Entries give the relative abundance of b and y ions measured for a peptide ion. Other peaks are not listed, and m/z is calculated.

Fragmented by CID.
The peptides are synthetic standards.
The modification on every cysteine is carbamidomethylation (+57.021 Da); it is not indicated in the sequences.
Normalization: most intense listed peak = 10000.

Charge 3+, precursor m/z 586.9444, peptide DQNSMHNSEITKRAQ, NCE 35
187.6110 [100] "y3^2" | 244.0928 [900] "b2" |
251.6584 [100] "y4^2" | 302.1823 [400] "y5^2" |
358.1357 [200] "b3" | 358.7243 [800] "y6^2" |
374.2146 [400] "y3" | 423.2456 [100] "y7^2" |
445.1678 [300] "b4" | 457.6747 [100] "b8^2" |
466.7616 [300] "y8^2" | 502.3096 [700] "y4" |
522.1960 [300] "b9^2" | 523.7831 [1300] "y9^2" |
576.2083 [2700] "b5" | 578.7380 [600] "b10^2" |
592.3126 [600] "y10^2" | 603.3573 [1600] "y5" |
629.2618 [200] "b11^2" | 657.8328 [1500] "y11^2" |
693.3093 [300] "b12^2" | 701.3488 [2900] "y12^2" |
713.2672 [300] "b6" | 716.4413 [800] "y6" |
758.3702 [10000] "y13^2" | 771.3599 [200] "b13^2" |
806.8785 [1100] "b14^2" | 827.3101 [600] "b7" |
845.4839 [200] "y7" | 914.3421 [100] "b8" |
932.5160 [300] "y8" | 1043.3846 [500] "b9" |
1046.5588 [200] "y9"

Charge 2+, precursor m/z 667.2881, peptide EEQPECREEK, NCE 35
259.0925 [425] "b2" | 276.1554 [1702] "y2" |
387.1510 [1277] "b3" | 405.1980 [1277] "y3" |
465.1927 [1277] "b7^2" | 474.2162 [3403] "y7^2" |
529.7140 [6382] "b8^2" | 538.2455 [4893] "y8^2" |
594.2353 [638] "b9^2" | 602.7668 [1915] "y9^2" |
613.2464 [3403] "b5" | 721.3298 [3191] "y5" |
929.3782 [2340] "b7" | 947.4251 [10000] "y7" |
1058.4208 [2766] "b8" | 1187.4634 [2979] "b9"

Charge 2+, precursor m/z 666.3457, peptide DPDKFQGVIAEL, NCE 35
213.0870 [238] "b2" | 261.1445 [1071] "y2" |
328.1139 [238] "b3" | 332.1816 [1310] "y3" |
444.2165 [595] "b8^2" | 445.2657 [3809] "y4" |
456.2089 [1071] "b4" | 500.7585 [2380] "b9^2" |
536.2771 [2976] "b10^2" | 544.3341 [1190] "y5" |
560.3058 [357] "y10^2" | 600.7984 [10000] "b11^2" |
601.3555 [6548] "y6" | 603.2773 [5835] "b5" |
608.8323 [1428] "y11^2" | 729.4141 [6309] "y7" |
731.3359 [4167] "b6" | 788.3574 [833] "b7" |
876.4825 [1310] "y8" | 887.4258 [8809] "b8" |
1000.5098 [5596] "b9" | 1004.5775 [357] "y9" |
1071.5470 [3452] "b10" | 1119.6045 [119] "y10" |
1200.5895 [357] "b11"

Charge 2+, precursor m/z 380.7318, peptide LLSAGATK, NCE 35
227.1754 [3701] "b2" | 314.2074 [200] "b3" |
447.2562 [300] "y5" | 534.2882 [10000] "y6" |
647.3723 [500] "y7"

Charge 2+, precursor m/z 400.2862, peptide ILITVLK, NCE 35
227.1754 [5000] "b2" | 260.1969 [100] "y2" |
340.2595 [400] "b3" | 359.2653 [200] "y3" |
460.3130 [1700] "y4" | 540.3755 [100] "b5" |
573.3970 [10000] "y5" | 653.4596 [100] "b6" |
686.4811 [2100] "y6"

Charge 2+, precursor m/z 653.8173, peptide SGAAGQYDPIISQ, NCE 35
216.0979 [300] "b3" | 234.1084 [3101] "y2" |
287.1350 [100] "b4" | 347.1925 [1200] "y3" |
472.2150 [500] "b6" | 557.3293 [2600] "y5" |
635.2784 [2300] "b7" | 672.3563 [1400] "y6" |
750.3053 [2800] "b8" | 835.4196 [800] "y7" |
847.3581 [100] "b9" | 960.4421 [3201] "b10" |
963.4782 [100] "y8" | 1020.4996 [300] "y9" |
1073.5262 [10000] "b11" | 1091.5367 [100] "y10" |
1160.5582 [2100] "b12"

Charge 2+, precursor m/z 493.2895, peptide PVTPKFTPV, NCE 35
197.1284 [3301] "b2" | 215.1390 [4700] "y2" |
298.1761 [3101] "b3" | 316.1867 [500] "y3" |
386.2236 [800] "b7^2" | 395.2289 [300] "b4" |
434.7500 [1899] "b8^2" | 523.3239 [200] "b5" |
591.3501 [400] "y5" | 670.3923 [600] "b6" |
688.4028 [5298] "y6" | 771.4399 [4900] "b7" |
789.4505 [10000] "y7" | 868.4927 [100] "b8" |
888.5189 [500] "y8"

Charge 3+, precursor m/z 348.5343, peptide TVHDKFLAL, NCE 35
132.1019 [1600] "y1" | 201.1234 [100] "b2" |
203.1390 [300] "y2" | 364.6899 [100] "b6^2" |
421.2320 [600] "b7^2" | 422.2398 [400] "y7^2" |
453.2092 [200] "b4" | 456.7505 [10000] "b8^2" |
471.7740 [500] "y8^2"

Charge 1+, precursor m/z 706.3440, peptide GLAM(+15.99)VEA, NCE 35
219.0975 [200] "y2" | 242.1499 [200] "b3" |
318.1660 [400] "y3" | 389.1853 [1600] "b4" |
465.2014 [1200] "y4" | 488.2537 [8398] "b5" |
536.2385 [1200] "y5" | 617.2963 [10000] "b6" |
649.3225 [200] "y6"

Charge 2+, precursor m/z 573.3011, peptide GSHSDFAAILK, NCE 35
242.5930 [200] "b5^2" | 260.1969 [700] "y2" |
282.1197 [700] "b3" | 369.1517 [700] "b4" |
373.2809 [300] "y3" | 443.7063 [200] "b9^2" |
444.3181 [400] "y4" | 484.1786 [600] "b5" |
501.2744 [10000] "y9^2" | 515.3552 [400] "y5" |
544.7904 [500] "y10^2" | 631.2471 [300] "b6" |
662.4236 [1000] "y6" | 702.2842 [300] "b7" |
773.3213 [900] "b8" | 777.4505 [1801] "y7" |
864.4825 [4600] "y8" | 886.4053 [1899] "b9" |
999.4894 [1100] "b10" | 1001.5414 [200] "y9"

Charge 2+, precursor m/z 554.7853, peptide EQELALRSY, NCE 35
182.0812 [1569] "y1" | 258.1085 [392] "b2" |
269.1132 [2157] "y2" | 269.6528 [196] "y4^2" |
387.1510 [196] "b3" | 425.2143 [5488] "y3" |
426.2347 [1177] "y7^2" | 464.2484 [2744] "b8^2" |
500.2351 [784] "b4" | 538.2984 [5098] "y4" |
571.2722 [392] "b5" | 609.3355 [10000] "y5" |
684.3563 [588] "b6" | 722.4196 [980] "y6" |
840.4574 [980] "b7" | 851.4622 [1177] "y7" |
927.4894 [980] "b8" | 979.5208 [784] "y8"

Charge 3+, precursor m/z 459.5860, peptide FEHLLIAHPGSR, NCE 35
208.6162 [1774] "y4^2" | 277.1183 [2096] "b2" |
312.6642 [645] "y6^2" | 319.1725 [645] "y3" |
369.2063 [1129] "y7^2" | 414.1772 [1452] "b3" |
416.2252 [10000] "y4" | 425.7483 [2904] "y8^2" |
481.2664 [4354] "b8^2" | 482.2903 [3547] "y9^2" |
527.2612 [806] "b4" | 550.8198 [8220] "y10^2" |
553.2841 [806] "y5" | 615.3411 [323] "y11^2" |
624.3212 [806] "y6" | 640.3453 [484] "b5" |
737.4053 [484] "y7" | 753.4294 [484] "b6" |
824.4665 [1774] "b7" | 850.4894 [645] "y8" |
961.5254 [323] "b8"

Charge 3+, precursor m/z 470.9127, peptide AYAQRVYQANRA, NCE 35
235.1077 [1400] "b2" | 295.6559 [200] "b5^2" |
306.1448 [300] "b3" | 345.1901 [600] "b6^2" |
360.1990 [300] "y3" | 361.6826 [500] "y6^2" |
411.2169 [100] "y7^2" | 426.7218 [1000] "b7^2" |
431.2361 [1000] "y4" | 434.2034 [200] "b4" |
489.2674 [800] "y8^2" | 490.7511 [500] "b8^2" |
526.2696 [200] "b9^2" | 553.2967 [1700] "y9^2" |
559.2947 [1200] "y5" | 588.8152 [10000] "y10^2" |
670.3469 [700] "y11^2" | 689.3729 [400] "b6" |
722.3580 [500] "y6" | 852.4363 [100] "b7"

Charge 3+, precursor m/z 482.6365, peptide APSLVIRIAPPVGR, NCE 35
169.0972 [1045] "b2" | 256.1292 [448] "b3" |
263.1608 [3134] "y5^2" | 298.6794 [149] "y6^2" |
355.2214 [299] "y7^2" | 369.2133 [2389] "b4" |
425.7791 [3134] "b8^2" | 428.2616 [1642] "y4" |
433.2720 [2239] "y8^2" | 461.2976 [10000] "b9^2" |
468.2816 [1045] "b5" | 489.8140 [2538] "y9^2" |
509.8240 [597] "b10^2" | 525.3143 [9555] "y5" |
539.3482 [5969] "y10^2" | 581.3657 [149] "b6" |
595.8903 [1791] "y11^2" | 596.3515 [2090] "y6" |
607.8846 [299] "b12^2" | 636.3953 [299] "b13^2" |
639.4062 [9257] "y12^2" | 687.9326 [1791] "y13^2" |
709.4355 [448] "y7" | 737.4669 [299] "b7" |
850.5509 [448] "b8" | 921.5880 [896] "b9"